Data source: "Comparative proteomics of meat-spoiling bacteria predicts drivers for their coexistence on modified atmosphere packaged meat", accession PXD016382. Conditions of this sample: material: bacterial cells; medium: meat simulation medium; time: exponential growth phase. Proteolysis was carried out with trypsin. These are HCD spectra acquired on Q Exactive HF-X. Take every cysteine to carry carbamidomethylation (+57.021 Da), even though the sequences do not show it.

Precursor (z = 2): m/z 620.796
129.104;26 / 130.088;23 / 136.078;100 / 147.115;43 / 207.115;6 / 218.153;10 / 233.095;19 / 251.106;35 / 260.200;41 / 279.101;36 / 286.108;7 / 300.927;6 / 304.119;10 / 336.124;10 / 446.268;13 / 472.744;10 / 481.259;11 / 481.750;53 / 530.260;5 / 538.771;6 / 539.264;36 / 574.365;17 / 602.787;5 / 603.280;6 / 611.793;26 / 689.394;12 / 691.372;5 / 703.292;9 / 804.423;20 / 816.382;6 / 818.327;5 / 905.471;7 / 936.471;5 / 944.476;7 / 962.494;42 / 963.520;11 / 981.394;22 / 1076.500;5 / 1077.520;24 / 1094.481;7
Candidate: YDGTN(+0.98)DKGEIK [moderate]; alternatively YDGTN(+0.98)DKGELK [very weak]
These differ only by I and L, which have the same mass.
Observed mass: 1239.577 Da
Labelled peaks (top candidate):
136.078  imm. Y
481.750  y9++
147.115  y1
962.494  y9
260.200  y2
539.264  y10++
279.101  b2
251.106  a2
129.104  y1-H2O
611.793  precursor-H2O++
1077.520  y10
130.088  y1-NH3
981.394  b9
804.423  y7
574.365  y5
446.268  y4
689.394  y6
336.124  b3
472.744  y9-H2O++
1094.481  b10
905.471  y8
944.476  y9-H2O
530.260  y10-H2O++